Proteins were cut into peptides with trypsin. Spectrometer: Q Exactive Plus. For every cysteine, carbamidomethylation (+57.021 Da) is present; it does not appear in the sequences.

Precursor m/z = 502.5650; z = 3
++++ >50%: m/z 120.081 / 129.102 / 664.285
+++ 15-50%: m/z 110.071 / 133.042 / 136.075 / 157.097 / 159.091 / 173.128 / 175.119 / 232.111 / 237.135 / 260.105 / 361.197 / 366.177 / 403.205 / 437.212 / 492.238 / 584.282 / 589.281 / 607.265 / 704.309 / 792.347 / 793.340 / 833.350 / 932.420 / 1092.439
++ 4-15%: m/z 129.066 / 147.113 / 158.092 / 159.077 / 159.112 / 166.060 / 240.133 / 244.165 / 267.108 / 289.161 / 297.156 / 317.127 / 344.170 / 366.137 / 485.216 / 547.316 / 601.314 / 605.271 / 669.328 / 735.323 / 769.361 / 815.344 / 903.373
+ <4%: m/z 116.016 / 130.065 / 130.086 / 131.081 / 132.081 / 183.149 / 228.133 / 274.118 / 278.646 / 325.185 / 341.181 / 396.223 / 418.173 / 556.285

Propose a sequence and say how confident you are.
GVASVCVEDWNNR
Certainty: confident, 99%
Alternatives: n/a

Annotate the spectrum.
175.12	y1
289.16	y2
403.21	y3
589.28	y4
704.31	y5
833.35	y6
932.42	y7
1092.44	y8
157.10	b2
228.13	b3
158.09	y1-NH3
815.34	y6-H2O
297.16	b4-H2O
396.22	b5-H2O
129.10	a2
418.17	internal ASVC
133.04	imm(C(cam))
159.09	imm(W)

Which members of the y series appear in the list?
y1, y2, y3, y4, y5, y6, y7 and y8.

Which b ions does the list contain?
b2 and b3.

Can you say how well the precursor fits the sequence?
The error is +0.2 ppm relative to the theoretical m/z of 502.5649.

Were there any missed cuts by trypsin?
None present.